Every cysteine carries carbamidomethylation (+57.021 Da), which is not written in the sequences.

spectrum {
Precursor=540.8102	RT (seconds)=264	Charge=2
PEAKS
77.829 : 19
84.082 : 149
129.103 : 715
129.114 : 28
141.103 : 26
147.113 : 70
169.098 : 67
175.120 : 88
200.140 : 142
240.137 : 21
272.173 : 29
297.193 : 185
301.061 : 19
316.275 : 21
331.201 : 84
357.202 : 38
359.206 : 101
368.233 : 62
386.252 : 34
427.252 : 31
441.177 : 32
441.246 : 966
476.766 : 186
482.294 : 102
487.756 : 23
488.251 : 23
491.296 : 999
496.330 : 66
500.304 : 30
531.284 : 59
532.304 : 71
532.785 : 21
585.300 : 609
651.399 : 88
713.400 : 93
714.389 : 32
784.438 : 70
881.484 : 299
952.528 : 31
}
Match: KAPAKPEPSR, 99%
Error: -2.7 ppm; Order not fixed by the main ion series: P8-S9
Peak assignments:
441.246 y8^2
585.300 y5
881.484 y8
476.766 y9^2
297.193 b3
84.082 K-17 immonium
200.140 b2
359.206 y3
713.400 y6
175.120 y1
532.304 precursor-17^2
784.438 y7
169.098 internal AP
496.330 b5
368.233 b4
357.202 y6^2
952.528 y9
129.114 R immonium
141.103 internal AP-28
488.251 y4
240.137 internal APA

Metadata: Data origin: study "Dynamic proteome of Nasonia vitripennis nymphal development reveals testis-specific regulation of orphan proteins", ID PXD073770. The biological material was derived from Nasonia vitripennis. Proteins were subjected to digestion with trypsin. The peptides were measured on Q Exactive HF.